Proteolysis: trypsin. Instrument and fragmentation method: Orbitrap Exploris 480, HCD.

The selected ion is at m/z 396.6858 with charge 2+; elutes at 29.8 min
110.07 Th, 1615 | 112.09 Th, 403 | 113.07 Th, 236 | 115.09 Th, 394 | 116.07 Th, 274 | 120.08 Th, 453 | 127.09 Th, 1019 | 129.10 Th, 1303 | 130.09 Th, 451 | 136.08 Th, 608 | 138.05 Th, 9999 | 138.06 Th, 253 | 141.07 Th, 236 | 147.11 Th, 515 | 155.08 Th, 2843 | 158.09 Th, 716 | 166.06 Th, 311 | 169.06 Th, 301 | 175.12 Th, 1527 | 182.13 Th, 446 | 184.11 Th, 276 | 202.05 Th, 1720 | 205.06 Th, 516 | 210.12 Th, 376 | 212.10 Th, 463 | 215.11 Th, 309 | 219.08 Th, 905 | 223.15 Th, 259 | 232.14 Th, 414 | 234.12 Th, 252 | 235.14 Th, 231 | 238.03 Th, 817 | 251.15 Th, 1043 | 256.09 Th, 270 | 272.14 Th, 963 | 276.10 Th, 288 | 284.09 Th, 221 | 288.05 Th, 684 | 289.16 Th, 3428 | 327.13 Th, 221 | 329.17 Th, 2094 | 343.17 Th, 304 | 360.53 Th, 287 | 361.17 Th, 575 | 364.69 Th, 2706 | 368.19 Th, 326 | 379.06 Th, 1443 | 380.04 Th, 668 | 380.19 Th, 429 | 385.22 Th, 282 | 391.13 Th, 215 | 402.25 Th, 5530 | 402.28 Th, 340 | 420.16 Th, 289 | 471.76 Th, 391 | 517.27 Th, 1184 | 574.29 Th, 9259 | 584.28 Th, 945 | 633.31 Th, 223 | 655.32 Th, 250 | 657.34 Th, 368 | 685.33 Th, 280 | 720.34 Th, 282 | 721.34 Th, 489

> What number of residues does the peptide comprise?
The peptide has 8 residues.

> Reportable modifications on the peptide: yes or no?
Yes, oxidation on M2.

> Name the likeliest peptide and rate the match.
AM(+15.99)GDIGGR
Match confidence: 99%

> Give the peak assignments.
m/z 112.09: R-NH3 immonium
m/z 155.08: b2-CH4SO
m/z 158.09: y1-NH3
m/z 175.12: y1
m/z 212.10: b3-CH4SO
m/z 215.11: y2-NH3
m/z 219.08: b2
m/z 232.14: y2
m/z 272.14: y3-NH3
m/z 276.10: b3
m/z 289.16: y3
m/z 327.13: b4-CH4SO
m/z 329.17: y7-CH4SO++
m/z 361.17: y7++
m/z 364.69: parent-CH4SO++
m/z 385.22: y4-NH3
m/z 391.13: b4
m/z 402.25: y4
m/z 517.27: y5
m/z 574.29: y6
m/z 657.34: y7-CH4SO
m/z 721.34: y7

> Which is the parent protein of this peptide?
Seed biotin-containing protein SBP65 (SBP65, Q39846, Glycine max), residues 71 to 78; the same sequence is also encoded elsewhere (other genes: 1).

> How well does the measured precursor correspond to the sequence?
Referenced to the computed m/z of 396.6871, the error is -3.2 ppm.

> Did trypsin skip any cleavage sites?
None.